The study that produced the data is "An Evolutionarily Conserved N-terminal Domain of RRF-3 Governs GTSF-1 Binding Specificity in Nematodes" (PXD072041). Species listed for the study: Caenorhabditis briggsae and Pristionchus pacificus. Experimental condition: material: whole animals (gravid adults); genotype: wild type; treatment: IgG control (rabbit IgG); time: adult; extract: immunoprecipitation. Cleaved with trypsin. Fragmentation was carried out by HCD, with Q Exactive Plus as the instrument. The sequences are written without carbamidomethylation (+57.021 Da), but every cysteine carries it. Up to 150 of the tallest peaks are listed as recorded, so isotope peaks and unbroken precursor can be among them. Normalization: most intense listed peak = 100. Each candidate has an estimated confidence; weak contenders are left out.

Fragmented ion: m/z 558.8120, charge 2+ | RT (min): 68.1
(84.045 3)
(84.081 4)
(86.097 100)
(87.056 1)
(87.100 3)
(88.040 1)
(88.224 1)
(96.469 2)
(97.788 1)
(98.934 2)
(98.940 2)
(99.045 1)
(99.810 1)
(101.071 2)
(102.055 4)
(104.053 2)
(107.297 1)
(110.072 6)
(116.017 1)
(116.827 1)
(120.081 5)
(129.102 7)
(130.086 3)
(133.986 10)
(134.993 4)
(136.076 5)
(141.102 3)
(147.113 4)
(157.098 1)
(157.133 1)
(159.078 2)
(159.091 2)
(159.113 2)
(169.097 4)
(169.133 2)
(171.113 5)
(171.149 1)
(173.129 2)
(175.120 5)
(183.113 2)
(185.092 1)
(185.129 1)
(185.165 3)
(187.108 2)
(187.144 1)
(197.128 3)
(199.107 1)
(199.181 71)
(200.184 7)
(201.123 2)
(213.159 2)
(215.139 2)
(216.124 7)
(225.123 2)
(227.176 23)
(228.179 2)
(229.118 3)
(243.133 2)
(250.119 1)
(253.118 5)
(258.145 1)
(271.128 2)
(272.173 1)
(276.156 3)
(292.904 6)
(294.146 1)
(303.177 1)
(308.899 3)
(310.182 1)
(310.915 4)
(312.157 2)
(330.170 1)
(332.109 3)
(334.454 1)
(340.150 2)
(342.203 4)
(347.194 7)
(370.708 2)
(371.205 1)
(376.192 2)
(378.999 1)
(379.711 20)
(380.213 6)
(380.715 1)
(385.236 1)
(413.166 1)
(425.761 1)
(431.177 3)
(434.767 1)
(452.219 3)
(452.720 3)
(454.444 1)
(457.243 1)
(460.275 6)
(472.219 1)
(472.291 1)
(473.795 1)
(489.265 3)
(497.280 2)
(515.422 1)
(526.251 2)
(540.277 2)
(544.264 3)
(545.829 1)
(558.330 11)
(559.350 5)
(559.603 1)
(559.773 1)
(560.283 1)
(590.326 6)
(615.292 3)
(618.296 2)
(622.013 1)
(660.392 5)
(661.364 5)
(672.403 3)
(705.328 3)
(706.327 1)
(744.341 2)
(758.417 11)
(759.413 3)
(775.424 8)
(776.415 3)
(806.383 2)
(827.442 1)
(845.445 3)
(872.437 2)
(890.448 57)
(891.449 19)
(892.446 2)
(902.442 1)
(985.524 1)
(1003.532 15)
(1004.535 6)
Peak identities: 84.045: E-H2O immonium | 84.081: K-NH3 immonium | 86.097: L/I immonium | 87.100: L/I immonium+i | 88.040: D immonium | 102.055: E immonium | 129.102: y1-H2O | 130.086: y1-NH3 | 147.113: y1 | 157.133: int(LA-CO) | 173.129: int(TV-CO) | 183.113: int(TV-H2O) | 185.129: int(LA) | 185.165: int(VL-CO) | 199.181: a2 | 200.184: a2+i | 201.123: int(TV) | 213.159: int(VL) | 227.176: b2 | 228.179: b2+i | 229.118: int(LD) | 258.145: y2-H2O | 276.156: y2 | 330.170: y3-NH3 | 332.109: int(DDT) | 342.203: b3 | 347.194: y3 | 431.177: int(DDTV) | 460.275: y4 | 660.392: y6 | 775.424: y7 | 872.437: y8-H2O | 890.448: y8 | 891.449: y8+i | 892.446: y8+2i | 985.524: y9-H2O | 1003.532: y9 | 1004.535: y9+i
Interpretation: LLDDTVLAEK
Confidence: very high, 99%
Other candidates: none
Mods: none; Bonds covered: 8 of 9; Source protein: Proteasome subunit alpha type-4 (WBGene00104138, A0A2A6CC49); Location: 571-580; Species: Pristionchus pacificus; Order taken from the database: T5-V6